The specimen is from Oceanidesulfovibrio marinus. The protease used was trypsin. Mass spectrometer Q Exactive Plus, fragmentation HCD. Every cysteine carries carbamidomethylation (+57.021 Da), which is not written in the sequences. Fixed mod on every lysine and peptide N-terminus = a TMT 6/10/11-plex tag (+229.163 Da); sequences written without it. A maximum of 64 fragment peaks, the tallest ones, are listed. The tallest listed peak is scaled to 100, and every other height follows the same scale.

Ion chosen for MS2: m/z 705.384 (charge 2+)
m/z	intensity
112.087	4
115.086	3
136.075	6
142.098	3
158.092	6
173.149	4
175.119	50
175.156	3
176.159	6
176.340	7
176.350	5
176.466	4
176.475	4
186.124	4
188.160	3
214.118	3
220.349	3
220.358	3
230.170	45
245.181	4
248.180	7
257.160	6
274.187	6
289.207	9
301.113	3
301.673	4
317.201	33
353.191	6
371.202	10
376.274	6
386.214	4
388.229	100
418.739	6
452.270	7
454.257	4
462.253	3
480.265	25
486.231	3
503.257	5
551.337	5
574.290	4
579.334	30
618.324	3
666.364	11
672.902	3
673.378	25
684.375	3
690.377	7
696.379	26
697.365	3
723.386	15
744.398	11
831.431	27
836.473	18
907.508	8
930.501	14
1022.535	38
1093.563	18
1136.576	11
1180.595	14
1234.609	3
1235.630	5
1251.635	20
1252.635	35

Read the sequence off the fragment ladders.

Converting the precursor at m/z 705.384 (2+) to neutral mass gives 1408.753 Da.

Start at 19.018 (water plus a proton) and follow the y series from the C-terminus:
y1 175.119: +156.101 = R
y2 274.187: +99.068 = V
y3 388.229: +114.042 = N
y4 503.257: +115.028 = D
y5 574.290: +71.033 = A
y7 744.398: +170.108 = maybe A + V, or G + L/I; order not shown
y8 831.431: +87.033 = S
y9 930.501: +99.070 = V
y10 1093.563: +163.062 = Y
From the end of the y ladder to the whole peptide (MH+): 316.20 = S with the terminal +229.16

b series from the N-terminal end, starting value H+ (1.007):
b1 317.201: +316.194 = S with the terminal +229.16
b2 480.265: +163.064 = Y
b3 579.334: +99.069 = V
b4 666.364: +87.030 = S
b5 723.386: +57.022 = G
b6 836.473: +113.087 = L/I
b7 907.508: +71.035 = A
b8 1022.535: +115.027 = D
b9 1136.576: +114.041 = N
From the final b ion to the full peptide (MH+, water subtracted): 255.17 = maybe R + V; order not shown

Record: peptide SYVSGLADNVR, matched; mass 1408.751 Da, calculated. The steps do not tell L from I, so the letters chosen there are not shown by the ladders.

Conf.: very high
Labelled peaks: y3 388.229; y1 175.119; intact tag 230.170; b8 1022.535; b1 317.201; b3 579.334; y8 831.431; precursor-H2O++ 696.379; b2 480.265; y10 1093.563; b6 836.473; b5 723.386; y9 930.501; b9 1136.576; b4 666.364; y7 744.398; y3-NH3 371.202; a1 289.207; b7 907.508; a2 452.270; y2-NH3 257.160; immonium Y 136.075; y1-NH3 158.092; y2 274.187; a3 551.337; y4 503.257; y5 574.290; immonium R-NH3 112.087; int NV-CO 186.124; int NV 214.118; int ADN 301.113; y4-NH3 486.231; b2-H2O 462.253